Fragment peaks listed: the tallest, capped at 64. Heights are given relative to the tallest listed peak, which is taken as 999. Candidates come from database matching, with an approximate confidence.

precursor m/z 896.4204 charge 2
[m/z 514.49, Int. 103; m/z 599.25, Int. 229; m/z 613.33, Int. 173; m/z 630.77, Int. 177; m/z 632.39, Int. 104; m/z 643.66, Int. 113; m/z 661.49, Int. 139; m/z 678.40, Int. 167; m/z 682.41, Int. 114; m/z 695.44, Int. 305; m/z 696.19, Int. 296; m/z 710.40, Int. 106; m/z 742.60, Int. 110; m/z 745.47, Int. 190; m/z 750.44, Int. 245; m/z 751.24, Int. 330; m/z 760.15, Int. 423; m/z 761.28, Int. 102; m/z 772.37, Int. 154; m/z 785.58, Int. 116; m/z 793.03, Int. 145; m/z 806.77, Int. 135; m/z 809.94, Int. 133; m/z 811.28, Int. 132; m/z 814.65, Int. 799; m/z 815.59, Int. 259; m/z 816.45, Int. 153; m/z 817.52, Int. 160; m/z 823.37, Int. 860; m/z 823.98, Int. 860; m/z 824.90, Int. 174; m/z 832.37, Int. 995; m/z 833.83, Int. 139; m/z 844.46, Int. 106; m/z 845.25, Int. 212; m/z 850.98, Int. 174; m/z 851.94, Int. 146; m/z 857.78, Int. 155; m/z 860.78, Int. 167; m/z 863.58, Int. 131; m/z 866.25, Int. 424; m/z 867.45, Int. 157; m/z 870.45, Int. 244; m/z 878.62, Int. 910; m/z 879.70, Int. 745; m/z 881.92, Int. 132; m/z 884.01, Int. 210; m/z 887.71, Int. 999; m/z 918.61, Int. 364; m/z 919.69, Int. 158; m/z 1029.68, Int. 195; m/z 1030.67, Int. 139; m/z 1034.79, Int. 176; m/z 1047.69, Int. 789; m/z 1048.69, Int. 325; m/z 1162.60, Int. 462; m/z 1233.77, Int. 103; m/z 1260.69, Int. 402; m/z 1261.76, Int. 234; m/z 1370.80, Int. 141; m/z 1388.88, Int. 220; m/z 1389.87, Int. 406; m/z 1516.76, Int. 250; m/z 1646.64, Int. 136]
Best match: GSEENLDETREQKEK
Confidence: very high, 99%
Modified residues: none; Molecular formula: C71H118N22O32; Calculated mass: 1790.8282 Da; Mass error: -1.1 ppm; Share of listed intensity explained: 34%; Bond coverage: 9 of 14; Precursor neutral mass: 1790.826 Da
Marked peaks: y5 = 661.49 | y6 = 817.52 | y7 = 918.61 | y8 = 1047.69 | y9 = 1162.60 | y11 = 1389.87 | y11++ = 695.44 | y12++ = 760.15 | b7 = 745.47 | b11 = 1260.69 | b13 = 1516.76 | y4-H2O = 514.49 | y8-H2O = 1029.68 | b6-NH3 = 613.33 | b12-H2O = 1370.80 | precursor-H2O++ = 887.71 | y7 13C = 919.69 | y8 13C = 1048.69 | b11 13C = 1261.76

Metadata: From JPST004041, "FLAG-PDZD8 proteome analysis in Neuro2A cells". Biological source: Mus musculus. The study identifies proteins that associate with PDZD8 in mouse Neuro2A cells. FLAG-PDZD8 complexes were purified from cells stably expressing FLAG-PDZD8 or an empty control vector and analysed by shotgun proteomics; peptides found in the control were subtracted from those in the FLAG-PDZD8 pull-down. Protein cleavage by trypsin. The data come from LTQ Orbitrap. The fragment scans are low resolution (about ±0.5 m/z).